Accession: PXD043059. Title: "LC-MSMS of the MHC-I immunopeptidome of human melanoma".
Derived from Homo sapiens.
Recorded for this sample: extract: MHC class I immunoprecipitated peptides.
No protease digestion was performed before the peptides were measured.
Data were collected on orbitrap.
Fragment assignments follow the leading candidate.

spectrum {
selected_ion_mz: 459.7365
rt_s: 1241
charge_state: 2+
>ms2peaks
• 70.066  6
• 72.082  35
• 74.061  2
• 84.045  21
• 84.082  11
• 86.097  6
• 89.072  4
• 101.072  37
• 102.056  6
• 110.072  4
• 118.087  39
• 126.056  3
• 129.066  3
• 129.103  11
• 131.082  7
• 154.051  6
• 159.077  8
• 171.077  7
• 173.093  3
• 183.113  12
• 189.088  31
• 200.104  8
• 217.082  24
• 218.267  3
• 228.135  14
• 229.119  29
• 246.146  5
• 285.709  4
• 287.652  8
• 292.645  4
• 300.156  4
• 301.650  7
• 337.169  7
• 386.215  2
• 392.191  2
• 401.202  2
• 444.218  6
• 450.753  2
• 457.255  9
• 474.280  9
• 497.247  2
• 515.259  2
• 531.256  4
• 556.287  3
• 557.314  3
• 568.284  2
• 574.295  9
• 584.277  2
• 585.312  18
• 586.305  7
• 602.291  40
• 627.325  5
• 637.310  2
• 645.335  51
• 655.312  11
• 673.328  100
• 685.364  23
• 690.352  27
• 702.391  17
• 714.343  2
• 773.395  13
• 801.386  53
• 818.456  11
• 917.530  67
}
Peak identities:
y1 +V: 118.087
y2 +Q: 246.146
y7: 702.391
b2 +SE: 217.082
b4 +AR: 444.218
b5 +S: 531.256
b6 +A: 602.291
b6++: 301.650
b7 +A: 673.328
b7++: 337.169
b8 +Q: 801.386
b8++: 401.202
y2-H2O: 228.135
y2-NH3: 229.119
y3-NH3: 300.156
y7-NH3: 685.364
b6-H2O: 584.277
b6-H2O++: 292.645
b7-H2O: 655.312
b8-H2O++: 392.191
a2: 189.088
a6: 574.295
a7: 645.335
a8: 773.395
internal SA-CO: 131.082
internal SA: 159.077
internal AQ: 200.104
internal ARSA: 386.215
V immonium: 72.082
E-H2O immonium: 84.045
Q immonium: 101.072
E immonium: 102.056
Candidate sequences:
  SEARSAAQV (confident, 99%)
Modifications: none | Formula: C36H63N13O15 | Theoretical neutral mass: 917.4567 Da | Mass error: +1.9 ppm | Share of listed intensity explained: 70% | Bond coverage: 6 of 8 | Source protein: Bromodomain adjacent to zinc finger domain protein 2B (BAZ2B, Q9UIF8) | Residues whose order the peaks leave open: S1-E2, A3-R4